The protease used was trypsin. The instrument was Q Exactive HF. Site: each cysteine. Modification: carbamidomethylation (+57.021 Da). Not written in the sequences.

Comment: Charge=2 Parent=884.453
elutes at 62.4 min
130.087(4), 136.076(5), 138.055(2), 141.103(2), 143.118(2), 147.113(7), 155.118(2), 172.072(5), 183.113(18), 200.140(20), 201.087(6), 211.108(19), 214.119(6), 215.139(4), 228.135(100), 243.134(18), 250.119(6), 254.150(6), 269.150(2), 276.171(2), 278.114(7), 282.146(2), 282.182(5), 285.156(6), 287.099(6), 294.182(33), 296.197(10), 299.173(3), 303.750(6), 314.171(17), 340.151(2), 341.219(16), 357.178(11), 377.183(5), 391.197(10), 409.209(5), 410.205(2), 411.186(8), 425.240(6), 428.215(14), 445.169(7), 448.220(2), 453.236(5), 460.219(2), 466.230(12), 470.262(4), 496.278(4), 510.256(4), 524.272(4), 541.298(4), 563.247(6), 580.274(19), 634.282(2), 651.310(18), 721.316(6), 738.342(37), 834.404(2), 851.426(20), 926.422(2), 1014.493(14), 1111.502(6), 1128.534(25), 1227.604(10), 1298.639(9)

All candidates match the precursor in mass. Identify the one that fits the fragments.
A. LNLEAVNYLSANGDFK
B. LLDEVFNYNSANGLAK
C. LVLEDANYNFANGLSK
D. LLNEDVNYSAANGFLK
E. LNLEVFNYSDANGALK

A
Per candidate, the matched b and y ions number 16 for A, 1 for B, 1 for C, 4 for D and 5 for E.

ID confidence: confident
Annotated peaks: {"147.113": "y1", "294.182": "y2", "409.209": "y3", "466.230": "y4", "580.274": "y5", "651.310": "y6", "738.342": "y7", "851.426": "y8", "1014.493": "y9", "1128.534": "y10", "1227.604": "y11", "1298.639": "y12", "228.135": "b2", "341.219": "b3", "470.262": "b4", "541.298": "b5", "130.087": "y1-NH3", "276.171": "y2-H2O", "391.197": "y3-H2O", "448.220": "y4-H2O", "563.247": "y5-NH3", "634.282": "y6-NH3", "721.316": "y7-NH3", "834.404": "y8-NH3", "1111.502": "y10-NH3", "211.108": "b2-NH3", "453.236": "b4-NH3", "524.272": "b5-NH3", "200.140": "a2", "172.072": "internal NG", "201.087": "internal EA", "214.119": "internal VN", "215.139": "internal LE-CO", "243.134": "internal LE", "250.119": "internal NY-CO", "278.114": "internal NY", "285.156": "internal AVN", "287.099": "internal NGD", "314.171": "internal LEA", "357.178": "internal NLE", "377.183": "internal VNY", "428.215": "internal NLEA", "136.076": "imm. Y"}